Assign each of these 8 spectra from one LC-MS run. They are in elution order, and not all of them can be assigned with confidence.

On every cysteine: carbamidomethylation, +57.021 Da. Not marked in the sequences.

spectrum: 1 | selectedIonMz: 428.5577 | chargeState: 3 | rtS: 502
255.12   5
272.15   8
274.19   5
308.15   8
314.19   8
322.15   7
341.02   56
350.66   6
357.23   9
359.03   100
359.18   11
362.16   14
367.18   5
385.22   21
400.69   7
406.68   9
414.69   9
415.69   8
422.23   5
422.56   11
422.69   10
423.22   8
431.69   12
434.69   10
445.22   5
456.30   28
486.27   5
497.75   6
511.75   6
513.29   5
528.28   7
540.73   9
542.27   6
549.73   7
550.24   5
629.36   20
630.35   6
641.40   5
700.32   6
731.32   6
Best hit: no peptide assigned
Precursor neutral mass: 1282.651 Da

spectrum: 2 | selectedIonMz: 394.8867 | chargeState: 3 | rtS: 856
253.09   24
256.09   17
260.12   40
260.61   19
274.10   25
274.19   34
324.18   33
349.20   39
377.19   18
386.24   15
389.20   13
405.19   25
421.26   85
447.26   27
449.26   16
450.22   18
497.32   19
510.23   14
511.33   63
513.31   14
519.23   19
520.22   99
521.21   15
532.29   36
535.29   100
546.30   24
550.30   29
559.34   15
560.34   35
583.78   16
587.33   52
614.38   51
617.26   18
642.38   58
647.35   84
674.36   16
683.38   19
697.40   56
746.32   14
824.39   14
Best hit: LGDPIEVNGLR, very low
Precursor neutral mass: 1181.638 Da
Peak annotations: 449.26 is y8++, 535.29 is y10++

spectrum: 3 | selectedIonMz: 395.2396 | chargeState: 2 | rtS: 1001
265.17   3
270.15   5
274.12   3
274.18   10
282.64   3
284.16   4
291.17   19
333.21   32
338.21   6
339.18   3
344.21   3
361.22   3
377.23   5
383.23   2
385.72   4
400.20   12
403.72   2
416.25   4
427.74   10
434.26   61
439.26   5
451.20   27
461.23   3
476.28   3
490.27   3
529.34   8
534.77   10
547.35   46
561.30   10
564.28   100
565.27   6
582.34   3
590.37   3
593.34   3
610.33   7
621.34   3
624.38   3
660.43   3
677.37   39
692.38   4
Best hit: ELLTSVK, high
Precursor error: +0.4 ppm; Bond coverage: 4 of 6; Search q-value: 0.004; Source protein: PrkA protein (prkA, Q1D060); Species: Myxococcus xanthus; Precursor neutral mass: 788.465 Da
Peak annotations: 333.21 is y3, 434.26 is y4, 547.35 is y5, 274.18 is y5++, 660.43 is y6, 416.25 is y4-H2O, 529.34 is y5-H2O, 265.17 is y5-H2O++, 338.21 is b3-H2O, 439.26 is b4-H2O

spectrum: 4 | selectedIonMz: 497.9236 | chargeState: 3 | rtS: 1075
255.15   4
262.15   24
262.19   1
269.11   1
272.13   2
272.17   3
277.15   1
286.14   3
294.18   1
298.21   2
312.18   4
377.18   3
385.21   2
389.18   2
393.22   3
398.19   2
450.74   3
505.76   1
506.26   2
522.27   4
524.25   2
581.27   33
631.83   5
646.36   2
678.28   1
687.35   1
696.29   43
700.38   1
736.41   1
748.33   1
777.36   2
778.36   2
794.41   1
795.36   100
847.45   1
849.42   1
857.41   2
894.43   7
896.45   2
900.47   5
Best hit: TQLRDENLEFAR, moderate
Precursor neutral mass: 1490.749 Da
Peak annotations: 393.22 is y3, 522.27 is y4, 631.83 is y10++, 857.41 is b7, 687.35 is y11-NH3++

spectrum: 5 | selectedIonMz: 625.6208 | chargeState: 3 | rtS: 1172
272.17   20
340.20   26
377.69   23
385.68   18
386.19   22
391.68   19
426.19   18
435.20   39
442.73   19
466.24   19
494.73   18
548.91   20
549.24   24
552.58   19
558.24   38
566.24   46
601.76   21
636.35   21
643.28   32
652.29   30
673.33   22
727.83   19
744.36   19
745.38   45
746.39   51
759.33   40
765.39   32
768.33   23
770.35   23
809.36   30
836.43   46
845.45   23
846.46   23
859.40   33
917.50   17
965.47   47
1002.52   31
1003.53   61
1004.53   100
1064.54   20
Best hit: no reliable match
Precursor neutral mass: 1873.841 Da
Seems to contain ions of: ALVEAEAVYQR, charge 2, m/z 624.83; its peaks: 466.24 is y3, 636.35 is y5, 765.39 is y6, 836.43 is y7, 965.47 is y8, 1064.54 is y9

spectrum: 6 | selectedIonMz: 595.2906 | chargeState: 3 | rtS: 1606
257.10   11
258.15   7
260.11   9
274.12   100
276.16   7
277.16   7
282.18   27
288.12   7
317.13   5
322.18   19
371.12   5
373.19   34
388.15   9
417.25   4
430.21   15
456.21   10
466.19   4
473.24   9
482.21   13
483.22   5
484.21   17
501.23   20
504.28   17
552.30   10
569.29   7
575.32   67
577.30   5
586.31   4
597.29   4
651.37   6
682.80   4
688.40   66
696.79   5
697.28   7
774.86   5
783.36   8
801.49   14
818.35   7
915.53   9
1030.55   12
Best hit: none found
Precursor neutral mass: 1782.850 Da
Seems to contain ions of: SADNLIASLER, charge 2, m/z 594.81; its peaks: 388.15 is b4, 417.25 is y3, 501.23 is b5, 504.28 is y4, 575.32 is y5, 688.40 is y6, 915.53 is y8, 1030.55 is y9

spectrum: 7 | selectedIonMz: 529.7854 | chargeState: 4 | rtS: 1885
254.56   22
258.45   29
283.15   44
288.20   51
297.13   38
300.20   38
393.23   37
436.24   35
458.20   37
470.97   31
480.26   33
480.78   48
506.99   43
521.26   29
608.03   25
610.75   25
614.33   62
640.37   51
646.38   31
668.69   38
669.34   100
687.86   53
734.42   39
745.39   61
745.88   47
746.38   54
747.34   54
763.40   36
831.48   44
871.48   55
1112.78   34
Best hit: IKSQGIDFDQIHDIIAFR, high
Precursor error: +0.6 ppm; Bond coverage: 5 of 17; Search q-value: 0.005; Precursor neutral mass: 2115.112 Da
Peak annotations: 393.23 is y3, 734.42 is y6, 871.48 is y7, 436.24 is y7++, 614.33 is y10++, 687.86 is y11++

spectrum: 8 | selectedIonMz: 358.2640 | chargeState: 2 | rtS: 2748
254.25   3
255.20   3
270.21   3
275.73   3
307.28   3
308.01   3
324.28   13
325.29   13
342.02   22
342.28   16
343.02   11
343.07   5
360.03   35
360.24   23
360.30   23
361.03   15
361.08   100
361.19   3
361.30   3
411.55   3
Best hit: unassigned
Precursor neutral mass: 714.513 Da

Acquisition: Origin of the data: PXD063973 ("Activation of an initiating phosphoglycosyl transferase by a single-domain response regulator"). The sample under study is from Myxococcus xanthus DK 1622. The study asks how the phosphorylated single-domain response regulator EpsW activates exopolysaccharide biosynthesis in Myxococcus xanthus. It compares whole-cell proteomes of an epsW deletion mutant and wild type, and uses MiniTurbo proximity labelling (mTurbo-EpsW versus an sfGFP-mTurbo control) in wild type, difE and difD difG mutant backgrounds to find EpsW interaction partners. Experimental condition: strain: DK1622 background; material: cells. Cleavage enzyme: trypsin. Fragmentation: HCD; instrument: Orbitrap Exploris 480.